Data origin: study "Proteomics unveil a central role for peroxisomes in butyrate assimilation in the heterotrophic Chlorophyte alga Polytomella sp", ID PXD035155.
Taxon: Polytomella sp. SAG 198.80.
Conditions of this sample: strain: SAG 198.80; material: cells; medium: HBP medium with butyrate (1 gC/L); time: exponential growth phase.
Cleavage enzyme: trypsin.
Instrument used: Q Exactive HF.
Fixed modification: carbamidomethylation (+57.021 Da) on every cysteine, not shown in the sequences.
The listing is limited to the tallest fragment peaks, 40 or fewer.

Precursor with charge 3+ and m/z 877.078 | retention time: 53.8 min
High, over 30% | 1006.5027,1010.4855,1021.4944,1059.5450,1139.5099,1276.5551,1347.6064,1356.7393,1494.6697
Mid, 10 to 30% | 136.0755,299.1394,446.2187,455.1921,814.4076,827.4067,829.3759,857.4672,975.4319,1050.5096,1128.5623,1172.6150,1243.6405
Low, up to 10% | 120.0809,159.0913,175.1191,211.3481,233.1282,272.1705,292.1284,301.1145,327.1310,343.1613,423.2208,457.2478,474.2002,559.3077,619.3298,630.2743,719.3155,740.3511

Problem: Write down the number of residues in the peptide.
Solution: 20 amino acid residues.

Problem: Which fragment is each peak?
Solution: 175.12 -> y1, 619.33 -> y5, 1010.49 -> y8, 1139.51 -> y9, 1276.56 -> y10, 1347.61 -> y11, 1494.67 -> y12, 829.38 -> y13++, 327.13 -> b2, 455.19 -> b3, 630.27 -> y10-NH3++, 827.41 -> b6-NH3, 299.14 -> a2, 292.13 -> int(YQ), 120.08 -> imm F, 136.08 -> imm Y

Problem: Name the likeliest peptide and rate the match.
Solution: YYQLLYQYFAHENNYLEMAR (99%)

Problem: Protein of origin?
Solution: PCI domain-containing protein (PPAR00522_LOCUS5619, A0A7S0UQS6, Polytomella parva), residues 258 to 277.